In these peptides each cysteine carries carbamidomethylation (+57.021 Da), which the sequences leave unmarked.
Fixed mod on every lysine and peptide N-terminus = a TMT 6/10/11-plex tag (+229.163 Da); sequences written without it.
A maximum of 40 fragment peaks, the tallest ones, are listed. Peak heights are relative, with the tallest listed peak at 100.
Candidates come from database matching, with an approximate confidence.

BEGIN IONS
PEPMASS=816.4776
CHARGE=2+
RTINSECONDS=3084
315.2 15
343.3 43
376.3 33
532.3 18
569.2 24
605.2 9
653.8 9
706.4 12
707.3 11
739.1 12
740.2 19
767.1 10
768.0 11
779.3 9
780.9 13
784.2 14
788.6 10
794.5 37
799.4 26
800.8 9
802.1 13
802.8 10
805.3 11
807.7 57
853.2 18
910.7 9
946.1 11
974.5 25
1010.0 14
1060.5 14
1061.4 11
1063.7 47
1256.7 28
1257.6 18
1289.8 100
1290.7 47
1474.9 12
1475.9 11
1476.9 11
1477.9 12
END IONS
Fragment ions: y9 1289.8 | parent-H2O++ 807.7 | y9 isotope 1290.7 | y7 1063.7 | b1 343.3 | y1 376.3 | b9 1256.7 | b3 569.2 | b9 isotope 1257.6 | y7++ 532.3 | a1 315.2 | y4 706.4 | b5 779.3 | y3 605.2
Proposed peptides: {"LPEPLFTNDK": "high, 98%"}
Modified residues: only the fixed ones
Chemical formula: C70[13C]8H124N14[15N]2O21
Calculated mass: 1630.9336 Da
Explained intensity: 56%
Cleavages seen: 6 of 9
From protein: Rho GTPase-activating protein 21 (ARHGAP21, Q5T5U3)

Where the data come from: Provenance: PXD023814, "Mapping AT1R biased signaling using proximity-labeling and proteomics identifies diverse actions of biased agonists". Taxonomy: Homo sapiens. Conditions of this sample: material: cells (streptavidin-enriched proximity-labeled proteins); genotype: doxycycline-inducible AT1R-APEX overexpression; extract: biotin-streptavidin enrichment; method: TMT multiplexed labeling, Orbitrap. Protease for the digest: trypsin. The technique used to fragment the peptides was CID. Fragment m/z values are accurate only to about 0.5.